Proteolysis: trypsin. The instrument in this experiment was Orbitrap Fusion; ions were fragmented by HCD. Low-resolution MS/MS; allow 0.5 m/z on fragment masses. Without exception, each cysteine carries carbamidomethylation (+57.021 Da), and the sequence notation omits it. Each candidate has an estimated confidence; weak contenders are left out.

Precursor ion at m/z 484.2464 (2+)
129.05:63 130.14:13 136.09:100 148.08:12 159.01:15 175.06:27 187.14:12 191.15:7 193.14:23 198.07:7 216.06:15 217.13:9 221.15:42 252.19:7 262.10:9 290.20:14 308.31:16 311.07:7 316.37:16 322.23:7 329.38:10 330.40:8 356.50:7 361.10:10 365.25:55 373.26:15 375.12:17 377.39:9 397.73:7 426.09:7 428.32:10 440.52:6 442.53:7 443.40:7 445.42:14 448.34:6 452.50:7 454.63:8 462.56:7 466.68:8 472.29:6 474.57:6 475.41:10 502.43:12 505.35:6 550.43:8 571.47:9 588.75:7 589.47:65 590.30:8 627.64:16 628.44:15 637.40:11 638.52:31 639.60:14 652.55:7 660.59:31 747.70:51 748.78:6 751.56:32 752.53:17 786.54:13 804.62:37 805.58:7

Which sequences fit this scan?
* YGSASEVVR | 0.99

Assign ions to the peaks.
175.06 -> y1; 193.14 -> a2; 221.15 -> b2; 290.20 -> b3-H2O; 308.31 -> b3; 356.50 -> y3-NH3; 373.26 -> y3; 448.34 -> b5-H2O; 475.41 -> parent-H2O++; 502.43 -> y4; 571.47 -> y5-H2O; 589.47 -> y5; 590.30 -> y5 isotope; 660.59 -> y6; 747.70 -> y7; 748.78 -> y7 isotope; 786.54 -> y8-H2O; 804.62 -> y8; 805.58 -> y8 isotope

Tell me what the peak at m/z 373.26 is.
What appears at m/z 373.26 is y3, namely the last 3 residues (VVR), charge 1+.

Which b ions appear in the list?
b2 and b3.

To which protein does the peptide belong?
Type II toxin-antitoxin system ParD family antitoxin (KEC54_08755, A0AAX3WN19), residues 26 to 34 (shared; other genes: 1).